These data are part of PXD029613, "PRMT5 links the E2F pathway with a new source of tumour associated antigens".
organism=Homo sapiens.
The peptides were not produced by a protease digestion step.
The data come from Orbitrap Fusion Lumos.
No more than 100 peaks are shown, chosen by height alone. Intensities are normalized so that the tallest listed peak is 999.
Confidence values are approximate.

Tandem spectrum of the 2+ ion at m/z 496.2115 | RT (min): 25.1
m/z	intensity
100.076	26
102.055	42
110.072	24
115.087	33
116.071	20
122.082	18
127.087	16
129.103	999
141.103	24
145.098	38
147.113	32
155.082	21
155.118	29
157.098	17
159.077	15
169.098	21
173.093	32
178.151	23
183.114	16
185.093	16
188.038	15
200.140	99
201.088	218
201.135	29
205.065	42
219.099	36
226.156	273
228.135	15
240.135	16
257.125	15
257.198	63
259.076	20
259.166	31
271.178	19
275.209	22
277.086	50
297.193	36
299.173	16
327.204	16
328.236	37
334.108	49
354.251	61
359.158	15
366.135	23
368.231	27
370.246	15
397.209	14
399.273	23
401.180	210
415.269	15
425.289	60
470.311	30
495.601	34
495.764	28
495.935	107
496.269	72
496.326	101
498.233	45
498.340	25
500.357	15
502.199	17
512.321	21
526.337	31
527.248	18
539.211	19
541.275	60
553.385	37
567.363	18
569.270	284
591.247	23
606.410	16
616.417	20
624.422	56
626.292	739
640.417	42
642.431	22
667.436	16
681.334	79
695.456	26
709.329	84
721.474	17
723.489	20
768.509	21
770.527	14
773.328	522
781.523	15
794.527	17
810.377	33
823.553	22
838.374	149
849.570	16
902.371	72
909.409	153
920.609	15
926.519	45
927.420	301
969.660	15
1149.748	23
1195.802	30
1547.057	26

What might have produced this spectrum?
  REDPAGM(ox)EA 99%

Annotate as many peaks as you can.
102.06 imm E
201.09 y2-H2O
219.10 y2
334.11 GM(ox)E internal
359.16 y4-CH4SO
366.14 y3
401.18 b3
498.23 b4
502.20 PAGM(ox)E internal
527.25 y6-CH4SO
541.28 a5
569.27 b5
591.25 y6
626.29 b6
709.33 b7-CH4SO
773.33 b7
838.37 b8-CH4SO
902.37 b8

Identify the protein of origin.
SH2 domain-containing protein 3A (SH2D3A, Q9BRG2), residues 159 to 167.

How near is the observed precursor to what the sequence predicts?
From the calculated m/z, 496.2111, an error of +0.8 ppm follows.

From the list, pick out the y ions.
y2, y3 and y6.